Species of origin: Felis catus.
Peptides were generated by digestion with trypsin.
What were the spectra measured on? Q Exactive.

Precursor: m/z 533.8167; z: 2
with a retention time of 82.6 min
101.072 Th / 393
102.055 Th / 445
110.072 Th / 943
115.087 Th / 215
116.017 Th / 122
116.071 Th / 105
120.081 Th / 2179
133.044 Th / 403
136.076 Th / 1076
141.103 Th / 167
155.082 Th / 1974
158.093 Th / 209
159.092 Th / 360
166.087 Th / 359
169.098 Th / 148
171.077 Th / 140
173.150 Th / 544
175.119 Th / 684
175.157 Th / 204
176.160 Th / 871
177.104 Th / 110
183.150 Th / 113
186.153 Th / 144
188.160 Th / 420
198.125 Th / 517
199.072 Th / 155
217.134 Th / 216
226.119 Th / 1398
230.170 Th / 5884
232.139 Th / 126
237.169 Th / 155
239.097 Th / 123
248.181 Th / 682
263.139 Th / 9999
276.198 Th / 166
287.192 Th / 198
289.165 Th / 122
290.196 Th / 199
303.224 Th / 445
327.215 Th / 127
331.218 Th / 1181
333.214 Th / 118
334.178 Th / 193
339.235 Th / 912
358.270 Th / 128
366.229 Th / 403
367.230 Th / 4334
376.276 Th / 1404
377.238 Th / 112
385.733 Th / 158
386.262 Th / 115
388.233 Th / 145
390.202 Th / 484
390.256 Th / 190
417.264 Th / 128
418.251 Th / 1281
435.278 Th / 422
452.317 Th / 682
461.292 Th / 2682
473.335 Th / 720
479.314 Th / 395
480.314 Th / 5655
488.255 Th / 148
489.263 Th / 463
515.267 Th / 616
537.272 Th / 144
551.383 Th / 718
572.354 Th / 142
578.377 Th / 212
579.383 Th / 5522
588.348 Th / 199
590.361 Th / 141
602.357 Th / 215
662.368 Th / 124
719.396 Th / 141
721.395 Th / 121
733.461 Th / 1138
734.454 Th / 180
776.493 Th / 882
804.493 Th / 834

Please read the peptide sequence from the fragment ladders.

Given a precursor m/z of 533.8167 and a charge of 2+, the neutral mass equals 1065.619 Da.

y series, C-terminal end first, starting from the mass of water plus a proton (19.018):
y1 166.087: +147.069 = F
y2 263.139: +97.052 = P
y3 334.178: +71.039 = A
y5 488.255: +154.077 = a gap that could be G + P
The last y ion falls 578.37 short of MH+, which corresponds to a gap of unknown composition

For the b series, read from the N-terminus and start from a proton (1.007):
b1 367.230: +366.223 = H with the terminal +229.16
b2 480.314: +113.084 = L/I
b3 579.383: +99.069 = V
b5 733.461: +154.078 = a gap that could be G + P
b6 804.493: +71.032 = A
Last b -> MH+ - H2O (whole peptide): 244.12 = a gap that could be F + P, or L/I + M

These steps get as far as (+229.16)-HLV[gap 154.078]APF, leaving the gaps open. Read L as L or I.

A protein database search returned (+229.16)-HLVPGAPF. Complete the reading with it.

- PG: calculated 154.074, observed 154.078
Peptide mass: 1065.617 Da (calculated).

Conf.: 0.95
Fragment matches: 263.139 y_2 | 230.170 whole tag | 480.314 b_2 | 579.383 b_3 | 367.230 b_1 | 120.081 immonium F | 155.082 int PG | 226.119 int PGA | 733.461 b_5 | 110.072 immonium H | 339.235 a_1 | 804.493 b_6 | 551.383 a_3 | 452.317 a_2 | 166.087 y_1 | 334.178 y_3 | 141.103 int AP-CO | 169.098 int AP | 488.255 y_5